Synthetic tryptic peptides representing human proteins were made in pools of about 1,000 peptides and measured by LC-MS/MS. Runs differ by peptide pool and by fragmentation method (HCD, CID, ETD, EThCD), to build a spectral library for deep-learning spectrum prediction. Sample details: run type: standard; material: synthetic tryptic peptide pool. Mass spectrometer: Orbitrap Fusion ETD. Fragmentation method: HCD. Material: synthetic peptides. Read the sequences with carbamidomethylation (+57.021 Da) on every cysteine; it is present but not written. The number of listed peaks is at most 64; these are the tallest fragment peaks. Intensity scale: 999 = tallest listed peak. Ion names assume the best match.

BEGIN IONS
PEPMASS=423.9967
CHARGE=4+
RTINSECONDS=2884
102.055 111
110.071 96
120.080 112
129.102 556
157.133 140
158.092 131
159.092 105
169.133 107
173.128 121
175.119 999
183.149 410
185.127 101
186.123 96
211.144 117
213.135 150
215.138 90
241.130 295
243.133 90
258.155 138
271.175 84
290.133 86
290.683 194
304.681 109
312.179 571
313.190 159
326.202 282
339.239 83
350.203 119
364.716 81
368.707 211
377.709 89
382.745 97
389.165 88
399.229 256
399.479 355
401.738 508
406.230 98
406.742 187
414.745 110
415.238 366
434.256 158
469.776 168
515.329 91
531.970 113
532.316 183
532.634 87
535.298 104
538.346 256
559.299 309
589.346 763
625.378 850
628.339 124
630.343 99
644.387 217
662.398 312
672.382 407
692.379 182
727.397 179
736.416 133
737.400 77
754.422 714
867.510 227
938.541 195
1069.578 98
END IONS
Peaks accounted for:
175.119	y1
312.179	y2
213.135	y3^2+
538.346	y4
625.378	y5
313.190	y5^2+
754.422	y6
377.709	y6^2+
867.510	y7
434.256	y7^2+
938.541	y8
469.776	y8^2+
1069.578	y9
535.298	y9^2+
628.339	y10^2+
692.379	y11^2+
531.970	y13^3+
399.229	y13^4+
158.092	y1-NH3
304.681	y5-NH3^2+
736.416	y6-H2O
368.707	y6-H2O^2+
211.144	b4-NH3^2+
169.133	a2
157.133	int(AL-CO)
185.127	int(AL)
215.138	int(LE-CO)
243.133	int(LE)
339.239	int(PIK)
389.165	int(WMA)
559.299	int(IKWM)
727.397	int(PIKWMA)
102.055	immonium E
110.071	immonium H
159.092	immonium W
399.479	y13^4+ 13C
Peptide call: VPIKWMALESILHR [near certain, 99%]
Modified residues: none
Calculated monoisotopic mass: 1691.9545 Da
Mass error: +1.9 ppm
Bonds covered: 12 of 13
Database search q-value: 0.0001
Precursor neutral mass: 1691.958 Da